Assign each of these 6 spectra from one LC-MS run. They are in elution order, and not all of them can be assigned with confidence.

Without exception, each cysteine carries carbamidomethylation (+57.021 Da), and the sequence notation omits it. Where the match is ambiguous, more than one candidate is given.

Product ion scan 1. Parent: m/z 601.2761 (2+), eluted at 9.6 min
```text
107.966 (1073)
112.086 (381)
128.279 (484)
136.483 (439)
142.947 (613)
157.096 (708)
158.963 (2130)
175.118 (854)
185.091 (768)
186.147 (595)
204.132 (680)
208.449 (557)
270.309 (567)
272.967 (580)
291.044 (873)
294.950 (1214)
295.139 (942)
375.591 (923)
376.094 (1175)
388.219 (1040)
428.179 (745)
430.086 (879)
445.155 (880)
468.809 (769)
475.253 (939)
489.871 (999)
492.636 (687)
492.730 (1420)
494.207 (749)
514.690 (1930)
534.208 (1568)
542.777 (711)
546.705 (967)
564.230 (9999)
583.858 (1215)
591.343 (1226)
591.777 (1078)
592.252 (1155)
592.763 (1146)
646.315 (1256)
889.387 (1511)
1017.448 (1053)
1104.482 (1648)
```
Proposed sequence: PSQDQGNSPSGK - 99%
Calculated mass: 1200.5371 Da
Intensity explained: 24%
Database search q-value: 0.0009
Ions assigned:
```text
107.966 (1073) (?)
112.086 (381) (?)
128.279 (484) (?)
136.483 (439) (?)
142.947 (613) (?)
157.096 (708) (a2)
158.963 (2130) (?)
175.118 (854) (?)
185.091 (768) (b2)
186.147 (595) (?)
204.132 (680) (y2)
208.449 (557) (?)
270.309 (567) (?)
272.967 (580) (?)
291.044 (873) (?)
294.950 (1214) (?)
295.139 (942) (b3-18)
375.591 (923) (?)
376.094 (1175) (?)
388.219 (1040) (y4)
428.179 (745) (b4)
430.086 (879) (?)
445.155 (880) (?)
468.809 (769) (?)
475.253 (939) (y5)
489.871 (999) (?)
492.636 (687) (?)
492.730 (1420) (?)
494.207 (749) (?)
514.690 (1930) (?)
534.208 (1568) (?)
542.777 (711) (?)
546.705 (967) (?)
564.230 (9999) (?)
583.858 (1215) (?)
591.343 (1226) (?)
591.777 (1078) (?)
592.252 (1155) (?)
592.763 (1146) (prec-17(2+))
646.315 (1256) (y7)
889.387 (1511) (y9)
1017.448 (1053) (y10)
1104.482 (1648) (y11)
```

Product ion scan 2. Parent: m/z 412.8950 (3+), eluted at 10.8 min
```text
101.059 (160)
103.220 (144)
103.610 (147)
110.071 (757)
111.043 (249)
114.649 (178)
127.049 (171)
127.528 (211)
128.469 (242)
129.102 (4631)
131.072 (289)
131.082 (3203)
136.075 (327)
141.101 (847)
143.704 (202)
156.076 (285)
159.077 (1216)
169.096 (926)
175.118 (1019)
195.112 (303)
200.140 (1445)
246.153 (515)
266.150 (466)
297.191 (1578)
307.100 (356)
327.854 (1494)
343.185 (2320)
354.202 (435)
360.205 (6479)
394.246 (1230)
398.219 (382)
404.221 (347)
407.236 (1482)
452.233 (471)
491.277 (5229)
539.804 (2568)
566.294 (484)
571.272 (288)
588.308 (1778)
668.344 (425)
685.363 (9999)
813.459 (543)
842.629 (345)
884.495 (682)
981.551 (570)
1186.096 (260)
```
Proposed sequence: SAPPAKPPSTQR - 99%
Calculated mass: 1235.6622 Da
Intensity explained: 80%
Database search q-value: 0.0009
Protein's organism: Homo sapiens
Ions assigned:
```text
101.059 (160) (?)
103.220 (144) (?)
103.610 (147) (?)
110.071 (757) (?)
111.043 (249) (?)
114.649 (178) (?)
127.049 (171) (?)
127.528 (211) (?)
128.469 (242) (?)
129.102 (4631) (?)
131.072 (289) (?)
131.082 (3203) (a2)
136.075 (327) (?)
141.101 (847) (int(AP-28))
143.704 (202) (?)
156.076 (285) (?)
159.077 (1216) (b2)
169.096 (926) (int(AP))
175.118 (1019) (y1)
195.112 (303) (int(PP))
200.140 (1445) (int(AK))
246.153 (515) (?)
266.150 (466) (int(APP))
297.191 (1578) (int(PAK))
307.100 (356) (?)
327.854 (1494) (y9(3+))
343.185 (2320) (y6(2+))
354.202 (435) (?)
360.205 (6479) (y10(3+))
394.246 (1230) (int(PPAK))
398.219 (382) (?)
404.221 (347) (y3)
407.236 (1482) (y7(2+))
452.233 (471) (?)
491.277 (5229) (y9(2+))
539.804 (2568) (y10(2+))
566.294 (484) (?)
571.272 (288) (?)
588.308 (1778) (y5)
668.344 (425) (y6-17)
685.363 (9999) (y6)
813.459 (543) (y7)
842.629 (345) (?)
884.495 (682) (y8)
981.551 (570) (y9)
1186.096 (260) (?)
```

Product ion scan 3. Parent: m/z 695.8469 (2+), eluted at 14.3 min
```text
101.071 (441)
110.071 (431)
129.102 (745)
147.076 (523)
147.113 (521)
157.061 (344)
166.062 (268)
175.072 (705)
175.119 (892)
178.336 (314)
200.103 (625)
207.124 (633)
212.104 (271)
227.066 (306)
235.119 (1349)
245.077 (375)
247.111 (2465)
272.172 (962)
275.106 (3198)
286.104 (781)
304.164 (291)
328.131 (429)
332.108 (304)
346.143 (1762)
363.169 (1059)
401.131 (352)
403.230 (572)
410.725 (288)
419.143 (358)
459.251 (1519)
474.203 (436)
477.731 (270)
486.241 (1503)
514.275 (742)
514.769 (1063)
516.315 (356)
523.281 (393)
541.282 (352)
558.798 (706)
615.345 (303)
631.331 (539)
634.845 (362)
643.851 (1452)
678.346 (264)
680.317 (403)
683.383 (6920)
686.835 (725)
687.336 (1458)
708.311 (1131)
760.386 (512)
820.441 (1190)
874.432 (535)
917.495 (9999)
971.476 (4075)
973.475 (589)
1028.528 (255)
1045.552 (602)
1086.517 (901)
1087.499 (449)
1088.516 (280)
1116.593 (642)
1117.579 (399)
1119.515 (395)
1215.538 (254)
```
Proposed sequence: unknown

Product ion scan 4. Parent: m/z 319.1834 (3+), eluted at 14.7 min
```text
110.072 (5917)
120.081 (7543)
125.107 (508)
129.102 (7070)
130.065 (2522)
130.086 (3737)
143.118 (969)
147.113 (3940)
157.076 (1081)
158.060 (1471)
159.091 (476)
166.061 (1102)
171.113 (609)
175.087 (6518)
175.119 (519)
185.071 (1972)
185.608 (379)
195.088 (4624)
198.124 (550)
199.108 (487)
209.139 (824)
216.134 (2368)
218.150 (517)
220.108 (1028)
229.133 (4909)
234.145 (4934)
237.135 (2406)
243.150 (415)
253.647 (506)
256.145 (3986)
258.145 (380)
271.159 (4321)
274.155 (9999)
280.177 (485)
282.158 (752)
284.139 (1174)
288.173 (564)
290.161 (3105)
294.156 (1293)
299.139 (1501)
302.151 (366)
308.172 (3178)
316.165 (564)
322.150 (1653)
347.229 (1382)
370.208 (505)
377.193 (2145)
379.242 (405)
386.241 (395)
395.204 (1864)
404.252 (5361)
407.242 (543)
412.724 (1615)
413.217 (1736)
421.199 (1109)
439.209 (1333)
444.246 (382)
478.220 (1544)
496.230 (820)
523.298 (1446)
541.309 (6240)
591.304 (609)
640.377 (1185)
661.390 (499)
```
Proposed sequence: LW[+15.9949]VHGLSK - 75% / anything else - 25%
Ions assigned:
```text
110.072 (5917) (Imm-H)
120.081 (7543) (?)
125.107 (508) (?)
129.102 (7070) (y1-18)
130.065 (2522) (?)
130.086 (3737) (y1-17)
143.118 (969) (?)
147.113 (3940) (y1)
157.076 (1081) (?)
158.060 (1471) (?)
159.091 (476) (Imm-W)
166.061 (1102) (?)
171.113 (609) (?)
175.087 (6518) (?)
175.119 (519) (?)
185.071 (1972) (?)
185.608 (379) (?)
195.088 (4624) (?)
198.124 (550) (?)
199.108 (487) (?)
209.139 (824) (?)
216.134 (2368) (y2-18)
218.150 (517) (?)
220.108 (1028) (?)
229.133 (4909) (?)
234.145 (4934) (y2)
237.135 (2406) (?)
243.150 (415) (?)
253.647 (506) (?)
256.145 (3986) (?)
258.145 (380) (int(GLS))
271.159 (4321) (y5(2+))
274.155 (9999) (?)
280.177 (485) (?)
282.158 (752) (?)
284.139 (1174) (?)
288.173 (564) (a2)
290.161 (3105) (?)
294.156 (1293) (int(VHG))
299.139 (1501) (?)
302.151 (366) (?)
308.172 (3178) (int(HGL))
316.165 (564) (b2)
322.150 (1653) (?)
347.229 (1382) (y3)
370.208 (505) (?)
377.193 (2145) (?)
379.242 (405) (?)
386.241 (395) (y4-18)
395.204 (1864) (int(HGLS))
404.252 (5361) (y4)
407.242 (543) (int(VHGL))
412.724 (1615) (y7-18(2+))
413.217 (1736) (y7-17(2+))
421.199 (1109) (?)
439.209 (1333) (int(W[+15.9949]VH))
444.246 (382) (?)
478.220 (1544) (?)
496.230 (820) (int(W[+15.9949]VHG))
523.298 (1446) (y5-18)
541.309 (6240) (y5)
591.304 (609) (b5-18)
640.377 (1185) (y6)
661.390 (499) (?)
```

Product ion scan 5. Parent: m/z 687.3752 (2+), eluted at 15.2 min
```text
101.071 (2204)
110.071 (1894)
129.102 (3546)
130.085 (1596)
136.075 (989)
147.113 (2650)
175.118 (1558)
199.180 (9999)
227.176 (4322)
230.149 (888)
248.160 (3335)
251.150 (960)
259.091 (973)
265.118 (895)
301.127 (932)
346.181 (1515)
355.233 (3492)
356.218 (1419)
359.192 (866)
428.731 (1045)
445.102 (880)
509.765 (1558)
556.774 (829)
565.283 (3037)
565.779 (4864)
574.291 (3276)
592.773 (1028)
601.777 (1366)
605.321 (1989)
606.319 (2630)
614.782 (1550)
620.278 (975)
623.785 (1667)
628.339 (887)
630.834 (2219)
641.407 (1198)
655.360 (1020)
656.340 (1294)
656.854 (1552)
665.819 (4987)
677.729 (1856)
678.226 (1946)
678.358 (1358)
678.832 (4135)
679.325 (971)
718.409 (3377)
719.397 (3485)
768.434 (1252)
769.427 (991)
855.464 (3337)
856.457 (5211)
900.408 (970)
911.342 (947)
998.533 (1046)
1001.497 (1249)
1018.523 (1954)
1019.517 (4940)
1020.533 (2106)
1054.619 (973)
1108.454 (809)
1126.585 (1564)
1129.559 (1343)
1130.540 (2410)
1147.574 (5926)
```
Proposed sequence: LIQYHLTQ[+0.9840]QTK - 65% / LIQYHLTQQ[+0.9840]TK - 10% / LIQ[+0.9840]YHLTQQTK - 5% / anything else - 20%
These differ only in where the modification sits.
Protein's organism: Homo sapiens
Ions assigned under the best match:
```text
101.071 (2204) (Imm-Q)
110.071 (1894) (Imm-H)
129.102 (3546) (y1-18)
130.085 (1596) (y1-17)
136.075 (989) (Imm-Y)
147.113 (2650) (y1)
175.118 (1558) (?)
199.180 (9999) (a2)
227.176 (4322) (b2)
230.149 (888) (y2-18)
248.160 (3335) (y2)
251.150 (960) (int(HL))
259.091 (973) (?)
265.118 (895) (?)
301.127 (932) (?)
346.181 (1515) (?)
355.233 (3492) (b3)
356.218 (1419) (?)
359.192 (866) (y3-17)
428.731 (1045) (y7(2+))
445.102 (880) (?)
509.765 (1558) (?)
556.774 (829) (?)
565.283 (3037) (y9-18(2+))
565.779 (4864) (y9-17(2+))
574.291 (3276) (y9(2+))
592.773 (1028) (?)
601.777 (1366) (?)
605.321 (1989) (b10-18(2+))
606.319 (2630) (y5)
614.782 (1550) (?)
620.278 (975) (?)
623.785 (1667) (?)
628.339 (887) (?)
630.834 (2219) (y10(2+))
641.407 (1198) (?)
655.360 (1020) (b5)
656.340 (1294) (?)
656.854 (1552) (?)
665.819 (4987) (?)
677.729 (1856) (?)
678.226 (1946) (?)
678.358 (1358) (prec-18(2+))
678.832 (4135) (?)
679.325 (971) (?)
718.409 (3377) (?)
719.397 (3485) (y6)
768.434 (1252) (b6)
769.427 (991) (?)
855.464 (3337) (?)
856.457 (5211) (y7)
900.408 (970) (?)
911.342 (947) (?)
998.533 (1046) (b8)
1001.497 (1249) (y8-18)
1018.523 (1954) (?)
1019.517 (4940) (y8)
1020.533 (2106) (?)
1054.619 (973) (?)
1108.454 (809) (?)
1126.585 (1564) (b9)
1129.559 (1343) (y9-18)
1130.540 (2410) (y9-17)
1147.574 (5926) (y9)
```

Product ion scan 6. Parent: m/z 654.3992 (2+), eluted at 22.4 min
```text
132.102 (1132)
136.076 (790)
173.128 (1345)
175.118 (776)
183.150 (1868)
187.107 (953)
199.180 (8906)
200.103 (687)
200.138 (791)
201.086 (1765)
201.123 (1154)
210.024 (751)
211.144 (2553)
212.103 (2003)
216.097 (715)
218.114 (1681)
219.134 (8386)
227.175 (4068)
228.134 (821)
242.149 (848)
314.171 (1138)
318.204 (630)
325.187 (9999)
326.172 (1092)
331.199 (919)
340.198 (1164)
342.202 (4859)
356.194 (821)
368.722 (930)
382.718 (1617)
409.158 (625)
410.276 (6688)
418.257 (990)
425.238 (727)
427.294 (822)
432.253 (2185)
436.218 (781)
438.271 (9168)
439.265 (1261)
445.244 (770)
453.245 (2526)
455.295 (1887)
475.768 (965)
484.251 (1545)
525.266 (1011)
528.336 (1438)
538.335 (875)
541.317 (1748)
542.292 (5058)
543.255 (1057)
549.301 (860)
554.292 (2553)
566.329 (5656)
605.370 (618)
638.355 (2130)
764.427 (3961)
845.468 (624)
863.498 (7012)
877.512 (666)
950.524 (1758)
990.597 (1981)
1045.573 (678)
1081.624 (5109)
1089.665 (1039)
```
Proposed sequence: ILPNKVDPLVSL - 99%
Calculated mass: 1306.7860 Da
Intensity explained: 49%
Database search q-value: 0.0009
Protein's organism: Homo sapiens
Ions assigned:
```text
132.102 (1132) (y1)
136.076 (790) (?)
173.128 (1345) (?)
175.118 (776) (?)
183.150 (1868) (?)
187.107 (953) (?)
199.180 (8906) (a2)
200.103 (687) (?)
200.138 (791) (?)
201.086 (1765) (?)
201.123 (1154) (y2-18)
210.024 (751) (?)
211.144 (2553) (?)
212.103 (2003) (?)
216.097 (715) (?)
218.114 (1681) (?)
219.134 (8386) (y2)
227.175 (4068) (b2)
228.134 (821) (?)
242.149 (848) (?)
314.171 (1138) (?)
318.204 (630) (y3)
325.187 (9999) (int(LPN))
326.172 (1092) (int(DPL))
331.199 (919) (?)
340.198 (1164) (int(PNK))
342.202 (4859) (?)
356.194 (821) (?)
368.722 (930) (?)
382.718 (1617) (?)
409.158 (625) (?)
410.276 (6688) (a4)
418.257 (990) (?)
425.238 (727) (int(VDPL))
427.294 (822) (?)
432.253 (2185) (?)
436.218 (781) (?)
438.271 (9168) (b4)
439.265 (1261) (b8(2+))
445.244 (770) (?)
453.245 (2526) (?)
455.295 (1887) (?)
475.768 (965) (?)
484.251 (1545) (?)
525.266 (1011) (?)
528.336 (1438) (y5)
538.335 (875) (?)
541.317 (1748) (y10(2+))
542.292 (5058) (?)
543.255 (1057) (?)
549.301 (860) (?)
554.292 (2553) (int(PNKVD))
566.329 (5656) (?)
605.370 (618) (?)
638.355 (2130) (?)
764.427 (3961) (?)
845.468 (624) (?)
863.498 (7012) (?)
877.512 (666) (b8)
950.524 (1758) (?)
990.597 (1981) (b9)
1045.573 (678) (?)
1081.624 (5109) (y10)
1089.665 (1039) (b10)
```

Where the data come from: The sample was taken from Homo sapiens. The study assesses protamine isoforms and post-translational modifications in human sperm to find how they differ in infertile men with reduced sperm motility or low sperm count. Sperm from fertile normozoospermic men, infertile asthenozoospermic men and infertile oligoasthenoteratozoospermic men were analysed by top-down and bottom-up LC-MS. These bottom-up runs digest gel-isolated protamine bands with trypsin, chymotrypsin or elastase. Sample conditions: material: sperm; extract: acid-extracted protamines, gel bands of protamine 1 and 2. Peptides were produced with trypsin as the protease. The measurements were made on Orbitrap Fusion Lumos.